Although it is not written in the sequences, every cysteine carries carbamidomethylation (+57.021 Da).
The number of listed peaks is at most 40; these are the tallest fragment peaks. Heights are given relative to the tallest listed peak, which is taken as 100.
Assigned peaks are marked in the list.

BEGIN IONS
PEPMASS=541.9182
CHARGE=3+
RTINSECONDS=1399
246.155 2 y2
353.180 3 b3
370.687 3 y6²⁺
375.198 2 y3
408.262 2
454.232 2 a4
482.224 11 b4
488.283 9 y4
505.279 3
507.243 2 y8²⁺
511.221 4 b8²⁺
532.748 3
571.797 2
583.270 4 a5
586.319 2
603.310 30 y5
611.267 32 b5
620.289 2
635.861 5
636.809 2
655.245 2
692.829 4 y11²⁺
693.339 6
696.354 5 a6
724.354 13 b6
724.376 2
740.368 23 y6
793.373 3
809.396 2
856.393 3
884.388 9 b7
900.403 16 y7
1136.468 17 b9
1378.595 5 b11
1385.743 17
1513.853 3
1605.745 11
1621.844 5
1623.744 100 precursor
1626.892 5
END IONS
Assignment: QE[Dehydrated]LEEICHDLEAR
Confidence: 80%
Also possible: anything else, 20%

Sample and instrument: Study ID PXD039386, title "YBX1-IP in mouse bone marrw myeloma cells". This one is from Mus musculus. Digested with trypsin. Instrument and fragmentation method: Q Exactive HF, CID.